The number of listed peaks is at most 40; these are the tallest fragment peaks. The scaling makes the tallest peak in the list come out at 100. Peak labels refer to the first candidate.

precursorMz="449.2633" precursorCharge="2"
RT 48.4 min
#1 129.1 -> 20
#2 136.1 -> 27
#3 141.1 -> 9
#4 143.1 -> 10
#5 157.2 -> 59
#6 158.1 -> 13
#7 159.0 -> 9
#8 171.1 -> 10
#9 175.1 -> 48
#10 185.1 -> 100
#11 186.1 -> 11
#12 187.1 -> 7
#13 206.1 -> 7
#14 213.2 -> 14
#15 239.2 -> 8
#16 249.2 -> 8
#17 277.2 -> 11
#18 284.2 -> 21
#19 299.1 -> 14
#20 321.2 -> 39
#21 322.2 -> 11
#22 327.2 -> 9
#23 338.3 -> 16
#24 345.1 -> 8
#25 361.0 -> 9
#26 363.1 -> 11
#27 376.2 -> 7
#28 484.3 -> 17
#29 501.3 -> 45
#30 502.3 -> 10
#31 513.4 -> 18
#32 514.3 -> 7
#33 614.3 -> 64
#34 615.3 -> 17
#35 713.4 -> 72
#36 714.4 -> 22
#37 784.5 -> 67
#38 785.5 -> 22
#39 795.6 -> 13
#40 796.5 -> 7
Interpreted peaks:
- 185.1: b2
- 713.4: y5
- 784.5: y6
- 614.3: y4
- 157.2: a2
- 175.1: y1
- 501.3: y3
- 321.2: y2-NH3
- 136.1: imm Y
- 714.4: y5+i
- 785.5: y6+i
- 284.2: b3
- 484.3: y3-NH3
- 615.3: y4+i
- 338.3: y2
- 502.3: y3+i
Shortlist:
* IAVLYYR [99%]
PTMs: none
Precursor mass error: +0.1 ppm
Protein match: Cobaltochelatase, CobN subunit (cobN, A0QZ17)
Order not fixed by the main ion series: none

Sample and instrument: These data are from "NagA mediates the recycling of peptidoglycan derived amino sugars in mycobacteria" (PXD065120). Taxonomy: Mycolicibacterium smegmatis. Experimental condition: material: whole cells; medium: Middlebrook 7H9; time: mid-exponential phase (OD600 0.8); genotype: wild type. The proteins had been digested by trypsin. The mass spectrometer used for acquisition was Orbitrap Fusion. The fragment scans are low resolution (about ±0.5 m/z).